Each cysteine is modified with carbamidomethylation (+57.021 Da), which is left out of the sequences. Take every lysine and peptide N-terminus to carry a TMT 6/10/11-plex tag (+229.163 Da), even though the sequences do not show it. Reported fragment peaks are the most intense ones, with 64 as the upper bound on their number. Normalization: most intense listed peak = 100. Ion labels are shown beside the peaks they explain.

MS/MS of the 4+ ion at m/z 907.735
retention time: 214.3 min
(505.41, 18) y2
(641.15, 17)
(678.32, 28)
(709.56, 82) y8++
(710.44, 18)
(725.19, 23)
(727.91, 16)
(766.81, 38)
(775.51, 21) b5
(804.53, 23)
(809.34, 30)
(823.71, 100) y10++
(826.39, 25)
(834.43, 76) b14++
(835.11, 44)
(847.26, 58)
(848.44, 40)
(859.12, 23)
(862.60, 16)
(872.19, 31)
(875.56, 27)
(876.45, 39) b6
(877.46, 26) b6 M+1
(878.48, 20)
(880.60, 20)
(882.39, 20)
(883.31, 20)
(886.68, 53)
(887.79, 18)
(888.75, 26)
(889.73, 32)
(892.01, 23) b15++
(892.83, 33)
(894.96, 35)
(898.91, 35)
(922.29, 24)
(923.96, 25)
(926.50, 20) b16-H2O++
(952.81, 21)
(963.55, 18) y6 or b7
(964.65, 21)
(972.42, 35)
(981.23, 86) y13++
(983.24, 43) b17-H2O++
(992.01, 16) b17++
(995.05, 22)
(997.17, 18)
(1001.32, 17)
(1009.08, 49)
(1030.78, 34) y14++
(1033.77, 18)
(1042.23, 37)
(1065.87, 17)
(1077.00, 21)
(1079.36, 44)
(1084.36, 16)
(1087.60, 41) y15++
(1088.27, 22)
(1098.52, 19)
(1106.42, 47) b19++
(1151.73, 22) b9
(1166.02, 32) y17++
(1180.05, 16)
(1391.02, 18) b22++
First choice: SMDVITSTSFGVNVDSLNNPKDPFVEK, probability 99%
PTMs: only the fixed ones
Chemical formula: C152[13C]12H262N35[15N]3O51S
Theoretical neutral mass: 3626.9110 Da
Bonds covered: 12 of 26
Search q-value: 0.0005
Neutral mass: 3626.911 Da
Specificity: one end was not made by the enzyme

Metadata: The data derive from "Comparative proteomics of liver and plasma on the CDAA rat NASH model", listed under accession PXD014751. Taxonomy: Rattus norvegicus. Cleavage enzyme: trypsin. Recorded with CID fragmentation (instrument: Orbitrap Fusion Lumos). Fragments were measured at unit resolution, so match them within 0.5 m/z.